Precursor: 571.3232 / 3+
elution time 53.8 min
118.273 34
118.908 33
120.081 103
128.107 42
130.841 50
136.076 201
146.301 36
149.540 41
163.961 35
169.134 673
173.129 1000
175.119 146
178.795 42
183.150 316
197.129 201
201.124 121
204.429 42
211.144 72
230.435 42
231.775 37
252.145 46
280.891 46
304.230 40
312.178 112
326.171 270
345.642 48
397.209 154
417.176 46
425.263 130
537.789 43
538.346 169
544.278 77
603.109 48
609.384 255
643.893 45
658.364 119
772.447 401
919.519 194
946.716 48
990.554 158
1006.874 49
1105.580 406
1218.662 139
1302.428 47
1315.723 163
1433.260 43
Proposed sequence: SIPVPLDAFYALIHR
Probability correct: 0.99
Other contenders: none found
Mods: none | Chemical formula: C82H126N20O20 | Theoretical neutral mass: 1710.9457 Da | Neutral mass: 1710.948 Da
Annotation: a2 173.129, int PV-CO 169.134, y9 1105.580, y6 772.447, int IP-CO 183.150, int PLD 326.171, y5 609.384, immonium Y 136.076, int PV 197.129, y7 919.519, y4 538.346, y11 1315.723, y8 990.554, int PLDA 397.209, y1 175.119, y10 1218.662, y3 425.263, b2 201.124, y11++ 658.364, y2 312.178, immonium F 120.081, int PLDAF 544.278, int IP 211.144

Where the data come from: Proteins were subjected to digestion with trypsin. Acquisition was done on Q Exactive.